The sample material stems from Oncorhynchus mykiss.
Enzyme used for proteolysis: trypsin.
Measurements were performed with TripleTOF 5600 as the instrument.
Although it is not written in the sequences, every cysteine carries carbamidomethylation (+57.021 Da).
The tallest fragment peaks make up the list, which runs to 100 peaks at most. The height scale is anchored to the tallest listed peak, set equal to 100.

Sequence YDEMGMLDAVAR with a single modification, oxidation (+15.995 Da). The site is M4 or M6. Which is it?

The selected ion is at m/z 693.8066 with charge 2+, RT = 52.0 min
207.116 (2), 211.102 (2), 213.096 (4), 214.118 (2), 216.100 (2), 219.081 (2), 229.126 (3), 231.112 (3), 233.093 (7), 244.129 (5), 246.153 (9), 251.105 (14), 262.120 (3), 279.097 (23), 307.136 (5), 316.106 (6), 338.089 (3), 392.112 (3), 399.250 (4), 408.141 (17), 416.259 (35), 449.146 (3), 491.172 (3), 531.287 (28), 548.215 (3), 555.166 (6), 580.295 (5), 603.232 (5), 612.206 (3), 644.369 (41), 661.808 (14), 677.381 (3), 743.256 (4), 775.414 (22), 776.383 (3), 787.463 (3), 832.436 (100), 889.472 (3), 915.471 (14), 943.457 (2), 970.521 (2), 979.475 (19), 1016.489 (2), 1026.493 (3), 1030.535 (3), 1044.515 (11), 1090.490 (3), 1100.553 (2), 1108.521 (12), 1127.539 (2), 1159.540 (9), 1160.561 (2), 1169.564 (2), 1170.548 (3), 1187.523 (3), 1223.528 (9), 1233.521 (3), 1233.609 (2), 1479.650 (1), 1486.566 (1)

M4 accounts for b4 at 555.166, y7 at 775.414 and y8 at 832.436, which M6 cannot do. The answer is M4, corresponding to YDEM(ox)GMLDAVAR.

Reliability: 99%
Assigned peaks: y2 246.153; y4 416.259; y5 531.287; y6 644.369; y7 775.414; y8 832.436; y9 979.475; y10 1108.521; y11 1223.528; b2 279.097; b3 408.141; b4 555.166; b5 612.206; y2-NH3 229.126; y9-CH4SO 915.471; y10-CH4SO 1044.515; y10-H2O 1090.490; y11-CH4SO 1159.540; a2 251.105; p-CH4SO++ 661.808; internal-DEM(ox) 392.112